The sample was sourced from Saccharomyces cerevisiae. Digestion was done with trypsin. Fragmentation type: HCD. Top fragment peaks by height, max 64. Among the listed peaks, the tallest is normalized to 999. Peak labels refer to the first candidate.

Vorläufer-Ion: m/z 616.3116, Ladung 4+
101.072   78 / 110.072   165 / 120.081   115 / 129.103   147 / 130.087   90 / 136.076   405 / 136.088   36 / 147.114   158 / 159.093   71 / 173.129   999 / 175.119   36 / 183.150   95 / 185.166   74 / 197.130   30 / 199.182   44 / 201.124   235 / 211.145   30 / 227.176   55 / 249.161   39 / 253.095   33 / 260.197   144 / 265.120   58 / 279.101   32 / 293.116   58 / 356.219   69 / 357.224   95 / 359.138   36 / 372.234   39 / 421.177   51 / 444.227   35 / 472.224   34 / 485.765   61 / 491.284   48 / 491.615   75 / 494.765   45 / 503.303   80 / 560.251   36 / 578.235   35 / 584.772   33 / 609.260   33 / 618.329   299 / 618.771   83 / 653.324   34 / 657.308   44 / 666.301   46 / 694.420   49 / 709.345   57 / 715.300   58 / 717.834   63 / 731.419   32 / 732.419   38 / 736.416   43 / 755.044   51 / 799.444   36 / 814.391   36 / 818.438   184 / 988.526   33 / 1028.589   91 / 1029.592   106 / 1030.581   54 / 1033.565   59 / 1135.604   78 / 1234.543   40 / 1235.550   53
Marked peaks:
147.114,y1 +K
260.197,y2 +I
503.303,y4 +GW
618.329,y5 +N[Deamidated]
731.419,y6 +I
818.438,y7 +S
1028.589,y9 +PI
201.124,b2 +SL
717.834,b12^2
129.103,y1-H2O
130.087,y1-NH3
814.391,b14-NH3^2
173.129,a2
183.150,PI-CO internal
211.145,PI internal
253.095,HD internal
265.120,YE-CO internal
293.116,YE internal
359.138,N[Deamidated]GW internal
421.177,YEQ internal
472.224,IN[Deamidated]GW internal
101.072,immonium Q
110.072,immonium H
136.076,immonium Y
159.093,immonium W
1029.592,y9 isotope
Candidate: SLYEQVHHTSHDPISIN[Deamidated]GWIK (prob. 90%)
Modifications: deamidation on N17 | Precursor error: +6.0 ppm | Share of listed intensity explained: 66% | Taxon: Saccharomyces cerevisiae